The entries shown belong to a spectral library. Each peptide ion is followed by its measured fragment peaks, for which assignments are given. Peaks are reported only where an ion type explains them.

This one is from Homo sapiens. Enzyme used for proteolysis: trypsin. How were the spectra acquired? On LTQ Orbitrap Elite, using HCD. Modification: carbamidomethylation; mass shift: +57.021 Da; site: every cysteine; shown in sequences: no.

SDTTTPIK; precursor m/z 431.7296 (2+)
#1 129.102: 30 [y1-18]
#2 130.086: 34 [y1-17]
#3 147.113: 56 [y1]
#4 175.071: 58 [a2]
#5 183.149: 20 [internal-PI-28]
#6 185.092: 16 [internal-TT-18]
#7 189.086: 7 [internal-DT-28]
#8 199.108: 5 [internal-TP]
#9 203.066: 52 [b2]
#10 203.103: 5 [internal-TT]
#11 211.144: 12 [internal-PI]
#12 217.082: 8 [internal-DT]
#13 260.197: 13 [y2]
#14 286.102: 5 [b3-18]
#15 357.250: 100 [y3]
#16 379.207: 13 [y7-18(2+)]
#17 440.287: 7 [y4-18]
#18 458.297: 33 [y4]
#19 559.345: 28 [y5]
#20 642.385: 6 [y6-18]
#21 660.393: 70 [y6]
#22 757.409: 11 [y7-18]
#23 775.415: 20 [y7]
Match probability: 99%

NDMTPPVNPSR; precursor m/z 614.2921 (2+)
#1 158.093: 1 [y1-17]
#2 175.119: 4 [y1]
#3 202.082: 7 [a2]
#4 230.077: 29 [b2]
#5 233.095: 5 [internal-MT]
#6 294.181: 2 [internal-PPV]
#7 330.111: 1 [internal-DMT-18]
#8 333.123: 1 [a3]
#9 335.188: 5 [y6(2+)]
#10 342.179: 1 [y3-17]
#11 343.107: 2 [b3-18]
#12 344.091: 3 [b3-17]
#13 348.121: 2 [internal-DMT]
#14 359.202: 6 [y3]
#15 361.117: 19 [b3]
#16 383.714: 38 [y7(2+)]
#17 408.220: 3 [internal-PPVN]
#18 444.151: 3 [b4-18]
#19 445.142: 2 [b4-17]
#20 456.217: 1 [y4-17]
#21 462.164: 6 [b4]
#22 473.247: 5 [y4]
#23 490.752: 1 [y9-18(2+)]
#24 572.315: 2 [y5]
#25 669.368: 19 [y6]
#26 748.410: 3 [y7-18]
#27 749.393: 6 [y7-17]
#28 766.419: 100 [y7]
#29 867.467: 20 [y8]
#30 998.512: 6 [y9]
Match probability: 99%

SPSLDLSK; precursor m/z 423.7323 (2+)
#1 129.102: 26 [y1-18]
#2 130.085: 21 [y1-17]
#3 147.113: 31 [y1]
#4 157.097: 71 [a2]
#5 167.081: 4 [b2-18]
#6 173.128: 12 [internal-SL-28]
#7 185.092: 41 [b2]
#8 201.122: 9 [internal-SL]
#9 216.134: 8 [y2-18]
#10 229.117: 5 [internal-LD]
#11 234.144: 33 [y2]
#12 254.114: 8 [b3-18]
#13 272.126: 5 [b3]
#14 298.137: 4 [internal-SLD-18]
#15 316.149: 27 [internal-SLD]
#16 347.228: 25 [y3]
#17 371.210: 4 [y7-18(2+)]
#18 380.215: 74 [y7(2+)]
#19 414.727: 4 [parent-18(2+)]
#20 429.233: 7 [internal-SLDL]
#21 462.255: 24 [y4]
#22 500.238: 4 [b5]
#23 526.284: 5 [internal-PSLDL]
#24 557.329: 3 [y5-18]
#25 575.338: 23 [y5]
#26 644.358: 9 [y6-18]
#27 662.371: 100 [y6]
#28 759.416: 12 [y7]
Match probability: 99%

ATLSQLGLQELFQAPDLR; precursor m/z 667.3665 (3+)
#1 120.081: 72 [imm(F)]
#2 143.117: 4 [internal-LG-28]
#3 145.097: 7 [a2]
#4 155.081: 5 [b2-18]
#5 171.113: 4 [internal-LG]
#6 173.091: 11 [b2]
#7 175.119: 13 [y1]
#8 187.144: 28 [internal-TL-28]
#9 197.128: 6 [internal-TL-18]
#10 200.102: 4 [internal-QA]
#11 213.088: 6 [internal-PD]
#12 215.139: 10 [internal-TL]
#13 216.097: 7 [internal-SQ]
#14 242.149: 7 [internal-QL]
#15 243.133: 3 [internal-EL]
#16 250.645: 14 [y4(2+)]
#17 258.108: 12 [internal-QE]
#18 261.159: 4 [internal-LF]
#19 268.165: 16 [b3-18]
#20 271.177: 4 [y2-17]
#21 276.134: 14 [internal-FQ]
#22 288.203: 100 [y2]
#23 299.172: 6 [internal-QLG]
#24 311.172: 6 [internal-LSQ-18]
#25 329.181: 7 [internal-LSQ]
#26 341.186: 5 [y6-18(2+)]
#27 355.195: 4 [b4-18]
#28 371.192: 8 [internal-LQE]
#29 373.206: 6 [b4]
#30 403.229: 4 [y3]
#31 428.212: 8 [internal-GLQE]
#32 483.258: 14 [b5-18]
#33 500.282: 51 [y4]
#34 571.319: 63 [y5]
#35 596.338: 6 [b6-18]
#36 614.346: 10 [b6]
#37 653.359: 7 [b7-18]
#38 671.370: 9 [b7]
#39 681.369: 7 [y6-18]
#40 682.350: 17 [y6-17]
#41 699.377: 75 [y6]
#42 766.448: 4 [b8-18]
#43 784.449: 8 [b8]
#44 846.445: 76 [y7]
#45 912.512: 4 [b9]
#46 959.522: 19 [y8]
#47 1023.550: 5 [b10-18]
#48 1024.537: 5 [b10-17]
#49 1041.552: 19 [b10]
#50 1088.568: 13 [y9]
Match probability: 99%

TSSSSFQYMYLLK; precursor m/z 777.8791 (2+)
#1 120.081: 40 [imm(F)]
#2 129.102: 24 [y1-18]
#3 130.086: 24 [y1-17]
#4 136.075: 22 [imm(Y)]
#5 147.076: 18 [internal-SS-28]
#6 147.112: 46 [y1]
#7 157.060: 19 [internal-SS-18]
#8 161.092: 100 [a2]
#9 171.076: 58 [b2-18]
#10 175.070: 21 [internal-SS]
#11 189.086: 63 [b2]
#12 242.186: 12 [y2-18]
#13 258.109: 47 [b3-18]
#14 260.197: 52 [y2]
#15 295.110: 27 [internal-YM]
#16 345.141: 19 [b4-18]
#17 373.279: 45 [y3]
#18 458.172: 32 [internal-YMY]
#19 536.342: 66 [y4]
#20 571.258: 17 [internal-YMYL]
#21 667.386: 54 [y5]
#22 830.446: 80 [y6]
#23 941.475: 37 [y7-17]
#24 958.505: 42 [y7]
#25 1105.568: 47 [y8]
#26 1192.612: 47 [y9]
#27 1279.633: 37 [y10]
#28 1366.678: 31 [y11]
Match probability: 99%

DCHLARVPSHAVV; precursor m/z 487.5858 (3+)
#1 217.155: 45 [y2]
#2 276.064: 16 [b2]
#3 377.178: 32 [b6(2+)]
#4 413.124: 33 [b3]
#5 426.706: 18 [b7(2+)]
#6 475.241: 18 [b8(2+)]
#7 509.746: 32 [b9-18(2+)]
#8 518.754: 92 [b9(2+)]
#9 578.276: 45 [b10-18(2+)]
#10 587.281: 100 [b10(2+)]
#11 622.800: 37 [b11(2+)]
#12 852.418: 24 [b7]
#13 1018.492: 23 [b9-18]
#14 1036.499: 42 [b9]
Match probability: 99%